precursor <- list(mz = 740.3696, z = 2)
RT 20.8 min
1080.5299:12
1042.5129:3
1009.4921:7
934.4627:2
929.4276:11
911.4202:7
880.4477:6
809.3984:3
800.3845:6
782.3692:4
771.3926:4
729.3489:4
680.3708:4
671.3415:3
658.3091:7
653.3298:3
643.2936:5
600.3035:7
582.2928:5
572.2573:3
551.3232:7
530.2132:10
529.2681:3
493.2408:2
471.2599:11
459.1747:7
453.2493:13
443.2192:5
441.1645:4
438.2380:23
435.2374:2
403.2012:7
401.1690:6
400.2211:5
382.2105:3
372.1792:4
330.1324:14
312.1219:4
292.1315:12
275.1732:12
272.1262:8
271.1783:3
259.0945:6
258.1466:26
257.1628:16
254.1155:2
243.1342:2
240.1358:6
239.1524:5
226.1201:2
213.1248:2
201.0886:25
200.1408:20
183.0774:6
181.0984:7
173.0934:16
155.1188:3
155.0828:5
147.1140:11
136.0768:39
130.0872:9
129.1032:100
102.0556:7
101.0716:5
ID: EAAKAEAEEIYQK
Estimated confidence: very high, 99%
Modified residues: none | Calculated monoisotopic mass: 1478.7253 Da | Error: -0.4 ppm | Explained intensity: 85% | Cleavages seen: 11 of 12 | Neutral mass: 1478.725 Da
Peaks accounted for: 101.0716 (Q immonium) | 102.0556 (a1) | 129.1032 (y1-H2O) | 130.0872 (y1-NH3) | 136.0768 (Y immonium) | 147.1140 (y1) | 173.0934 (a2) | 183.0774 (b2-H2O) | 200.1408 (int. AK) | 201.0886 (b2) | 243.1342 (int. EI) | 254.1155 (b3-H2O) | 257.1628 (y2-H2O) | 258.1466 (y2-NH3) | 259.0945 (int. EE) | 271.1783 (int. AAK) | 272.1262 (b3) | 275.1732 (y2) | 292.1315 (int. YQ) | 312.1219 (int. EAE-H2O) | 330.1324 (int. EAE) | 372.1792 (int. EEI) | 382.2105 (b4-H2O) | 400.2211 (b4) | 401.1690 (int. AEAE) | 438.2380 (y3) | 443.2192 (int. AEEI) | 453.2493 (b5-H2O) | 459.1747 (int. EAEE) | 471.2599 (b5) | 551.3232 (y4) | 582.2928 (b6-H2O) | 600.3035 (b6) | 653.3298 (b7-H2O) | 671.3415 (b7) | 680.3708 (y5) | 782.3692 (b8-H2O) | 800.3845 (b8) | 880.4477 (y7) | 911.4202 (b9-H2O) | 929.4276 (b9) | 1009.4921 (y8) | 1042.5129 (b10) | 1080.5299 (y9)

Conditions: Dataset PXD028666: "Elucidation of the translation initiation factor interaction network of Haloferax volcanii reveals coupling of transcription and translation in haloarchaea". Sampled organism(s): Haloferax volcanii. Sample conditions: material: cytoplasmic extract, nickel affinity eluate; extract: His6-tag co-affinity isolation, tryptic digest. Digestion: trypsin. Instrument = LTQ Orbitrap Velos; fragmentation = HCD.